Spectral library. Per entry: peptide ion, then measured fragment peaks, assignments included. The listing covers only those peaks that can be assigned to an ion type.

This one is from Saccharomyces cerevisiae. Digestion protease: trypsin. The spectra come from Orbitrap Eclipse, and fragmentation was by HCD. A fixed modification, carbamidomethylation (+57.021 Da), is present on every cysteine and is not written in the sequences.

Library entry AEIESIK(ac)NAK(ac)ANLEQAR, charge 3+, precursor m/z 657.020
173.093 : 23 (a2); 175.120 : 12 (y1); 201.088 : 39 (b2); 215.140 : 7 (int(EI-CO)); 242.151 : 8 (int(AK(ac))); 243.135 : 11 (int(EI));
246.157 : 6 (y2); 285.157 : 11 (int(K(ac)N)); 312.157 : 7 (int(IES-H2O)); 314.172 : 11 (b3); 330.167 : 7 (int(IES)); 356.194 : 17 (int(K(ac)NA));
371.230 : 7 (int(SIK(ac))); 374.216 : 16 (y3); 443.216 : 5 (b4); 503.259 : 39 (y4); 512.236 : 7 (b5-H2O); 616.343 : 22 (y5);
625.321 : 8 (b6-H2O); 663.862 : 7 (y11^2); 713.360 : 9 (y6-NH3); 730.386 : 56 (y6); 784.396 : 12 (y7-NH3); 801.423 : 100 (y7);
971.528 : 43 (y8); 998.517 : 14 (b9); 1042.566 : 24 (y9); 1139.585 : 7 (y10-NH3); 1156.609 : 29 (y10); 1326.715 : 8 (y11)
Certainty: 0.90